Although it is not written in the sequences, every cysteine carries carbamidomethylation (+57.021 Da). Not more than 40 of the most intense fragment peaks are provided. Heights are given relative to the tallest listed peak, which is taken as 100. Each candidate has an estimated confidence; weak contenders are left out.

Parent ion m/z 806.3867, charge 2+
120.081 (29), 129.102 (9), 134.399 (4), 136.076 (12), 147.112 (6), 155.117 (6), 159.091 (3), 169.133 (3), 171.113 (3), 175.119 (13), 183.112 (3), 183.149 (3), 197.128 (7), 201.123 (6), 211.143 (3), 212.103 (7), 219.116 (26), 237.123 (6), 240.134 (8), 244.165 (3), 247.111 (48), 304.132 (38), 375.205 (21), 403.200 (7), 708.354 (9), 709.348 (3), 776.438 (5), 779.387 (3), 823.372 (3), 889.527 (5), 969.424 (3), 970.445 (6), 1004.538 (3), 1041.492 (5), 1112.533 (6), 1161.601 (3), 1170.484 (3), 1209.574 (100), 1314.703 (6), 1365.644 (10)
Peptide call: M(ox)VGVPAAFDMMLTGR, 99%
Molecular formula: C69H114N18O20S3
Error: -1.9 ppm
Share of listed intensity explained: 76%
Bond coverage: 9 of 14
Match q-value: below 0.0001
Precursor neutral mass: 1610.759 Da
Stretches of unproven order: M1-V2, M10-G14
Peak assignments: 175.119 is y1 | 708.354 is y6 | 823.372 is y7 | 970.445 is y8 | 1041.492 is y9 | 1112.533 is y10 | 1209.574 is y11 | 1365.644 is y13 | 247.111 is b2 | 304.132 is b3 | 403.200 is b4 | 183.112 is b2-64 | 240.134 is b3-64 | 219.116 is a2 | 375.205 is a4 | 169.133 is int(VP-28) | 197.128 is int(VP) | 120.081 is F immonium

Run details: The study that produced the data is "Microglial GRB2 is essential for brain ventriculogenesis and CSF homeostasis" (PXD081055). The biological source of the sample is Mus musculus. Experimental condition: material: whole brain; genotype: wild type (Grb2 fl/fl control). The proteins underwent trypsin digestion. Instrument: Q Exactive Plus; fragmentation: HCD.